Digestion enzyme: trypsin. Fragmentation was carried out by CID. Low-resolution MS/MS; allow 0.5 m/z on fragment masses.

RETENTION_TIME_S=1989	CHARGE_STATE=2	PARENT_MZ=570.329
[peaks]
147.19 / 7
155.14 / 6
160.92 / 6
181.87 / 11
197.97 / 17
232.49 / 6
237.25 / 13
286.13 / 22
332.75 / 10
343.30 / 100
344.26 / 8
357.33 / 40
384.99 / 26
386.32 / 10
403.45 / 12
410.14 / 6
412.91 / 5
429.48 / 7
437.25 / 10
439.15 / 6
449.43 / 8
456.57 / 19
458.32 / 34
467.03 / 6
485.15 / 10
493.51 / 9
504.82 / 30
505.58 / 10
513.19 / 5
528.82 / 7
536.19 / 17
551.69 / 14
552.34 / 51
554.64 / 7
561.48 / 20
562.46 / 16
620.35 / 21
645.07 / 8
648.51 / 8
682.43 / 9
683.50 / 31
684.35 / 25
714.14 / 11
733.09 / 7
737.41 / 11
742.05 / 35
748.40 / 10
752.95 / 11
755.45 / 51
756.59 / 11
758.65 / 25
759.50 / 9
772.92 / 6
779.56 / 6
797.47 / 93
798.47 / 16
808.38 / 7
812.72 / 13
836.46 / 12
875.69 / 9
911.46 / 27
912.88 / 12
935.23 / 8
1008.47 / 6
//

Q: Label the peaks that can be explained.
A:
  343.30 y3
  797.47 b8
  755.45 y7
  458.32 y4
  504.82 y10^2+
  911.46 y9
  384.99 b4
  286.13 b3
  561.48 prec-18^2+
  456.57 y9^2+
  798.47 b8 iso1
  836.46 y8-18
  756.59 y7 iso1
  737.41 y7-18
  682.43 b7
  147.19 y1
  1008.47 y10
  779.56 b8-18

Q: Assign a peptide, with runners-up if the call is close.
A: MPGVAILDPVK
Probability: 0.99

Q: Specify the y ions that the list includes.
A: y1, y3, y4, y7, y9 and y10.

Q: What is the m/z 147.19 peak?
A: m/z 147.19 = y1; the last residue (K), charge 1+.

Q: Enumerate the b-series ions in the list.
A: b3, b4, b7 and b8.